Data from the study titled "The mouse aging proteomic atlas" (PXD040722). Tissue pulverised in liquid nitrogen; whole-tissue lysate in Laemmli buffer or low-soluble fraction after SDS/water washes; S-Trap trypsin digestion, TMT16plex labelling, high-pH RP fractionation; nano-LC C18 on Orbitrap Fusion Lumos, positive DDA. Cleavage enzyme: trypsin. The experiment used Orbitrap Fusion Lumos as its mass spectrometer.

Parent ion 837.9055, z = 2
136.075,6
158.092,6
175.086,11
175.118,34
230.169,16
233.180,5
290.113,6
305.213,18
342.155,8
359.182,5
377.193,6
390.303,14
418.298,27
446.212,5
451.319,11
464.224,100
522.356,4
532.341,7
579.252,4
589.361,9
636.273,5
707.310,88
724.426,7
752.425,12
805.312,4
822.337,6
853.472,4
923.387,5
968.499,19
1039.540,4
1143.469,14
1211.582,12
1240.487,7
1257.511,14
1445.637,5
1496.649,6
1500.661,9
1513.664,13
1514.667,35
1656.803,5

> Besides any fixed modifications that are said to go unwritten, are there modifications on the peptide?
Yes, specifically a TMTpro tag on the N-terminus and oxidation on W11.

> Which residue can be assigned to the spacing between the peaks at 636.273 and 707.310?
Observed 71.037, residue mass 71.037, matched to alanine (A).

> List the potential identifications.
(tmtpro)-LNGYTDAGDSW(ox)R
Assignment confidence: 0.90
Other possibilities: nothing close

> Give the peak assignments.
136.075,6 Imm-Y
158.092,6 y1-NH3+
175.086,11 ?
175.118,34 y1+
230.169,16 ?
233.180,5 ?
290.113,6 internal-SW(ox)
305.213,18 tag ion
342.155,8 ?
359.182,5 y2-H2O+
377.193,6 y2+
390.303,14 a1+
418.298,27 b1+
446.212,5 y3-H2O+
451.319,11 ?
464.224,100 y3+
522.356,4 ?
532.341,7 b2+
579.252,4 y4+
589.361,9 b3+
636.273,5 y5+
707.310,88 y6+
724.426,7 a4+
752.425,12 b4+
805.312,4 y7-NH3+
822.337,6 y7+
853.472,4 b5+
923.387,5 y8+
968.499,19 b6+
1039.540,4 b7+
1143.469,14 y10+
1211.582,12 b9+
1240.487,7 y11-NH3+
1257.511,14 y11+
1445.637,5 ?
1496.649,6 ?
1500.661,9 ?
1513.664,13 ?
1514.667,35 ?
1656.803,5 ?

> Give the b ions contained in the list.
b1, b2, b3, b4, b5, b6, b7 and b9.

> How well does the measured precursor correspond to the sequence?
By calculation the m/z is 837.9058, which means an error of -0.3 ppm.